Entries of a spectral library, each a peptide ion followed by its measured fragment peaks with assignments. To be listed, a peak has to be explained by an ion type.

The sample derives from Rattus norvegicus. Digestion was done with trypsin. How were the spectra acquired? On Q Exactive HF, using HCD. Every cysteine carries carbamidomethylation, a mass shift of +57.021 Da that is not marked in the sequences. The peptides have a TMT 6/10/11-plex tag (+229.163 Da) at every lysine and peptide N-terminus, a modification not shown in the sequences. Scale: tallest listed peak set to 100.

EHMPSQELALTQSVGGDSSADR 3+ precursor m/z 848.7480
    101.071	6 Q immonium
    175.119	28 y1
    230.114	7 int TQ
    230.170	7 cleaved tag
    442.192	7 int PSQE
    461.227	11 b6-18^2
    470.233	13 b6^2
    496.273	15 b2
    534.754	100 b7^2
    591.296	80 b8^2
    599.319	5 a3
    618.300	6 b9-17^2
    626.316	8 int PSQELA
    626.815	90 b9^2
    627.315	100 b3
    683.360	12 b10^2
    707.296	17 y7
    724.876	17 b11-18^2
    733.885	8 b11^2
    734.389	9 b11^2 M+1
    764.318	65 y8
    832.424	8 b13-18^2
    863.388	30 y9
    950.419	51 y10
    1061.450	13 y11-17
    1068.503	11 b7
    1078.477	24 y11
    1179.525	39 y12
    1252.628	13 b9
    1292.608	16 y13
    1363.647	12 y14
Certainty: 0.99

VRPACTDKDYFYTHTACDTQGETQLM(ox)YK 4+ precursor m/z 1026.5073
    376.276	64 y1
    539.340	100 y2
    622.379	59 y3-64
    686.376	81 y3
    735.463	38 y4-64
    751.415	48 b9^2
    795.742	18 b16^3
    799.461	65 y4
    887.432	38 b18^3
    927.507	38 y5
    963.797	34 b20^3
    982.804	22 b21^3
    1022.250	38 precursor-17^4
    1022.498	46 precursor-17^4 M+1
    1028.565	40 y6
    1029.547	44 b7
    1038.532	18 b13^2
    1059.505	26 b23^3
    1102.183	42 b24^3
    1107.072	19 b14^2
    1139.878	19 b25^3
    1150.628	23 y8-64
    1214.632	35 y8
    1330.632	19 b18^2
Certainty: 0.99

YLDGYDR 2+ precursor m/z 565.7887
    112.087	10 R-17 immonium
    136.076	23 Y immonium
    158.093	13 y1-17
    175.119	100 y1
    230.170	41 cleaved tag
    273.120	16 y2-17
    365.239	9 a1
    393.233	18 b1
    506.317	9 b2
    510.231	79 y4
    621.346	63 b3
    625.257	6 y5
    678.367	18 b4
    738.338	8 y6
    841.423	11 b5
    956.453	33 b6
Certainty: 0.99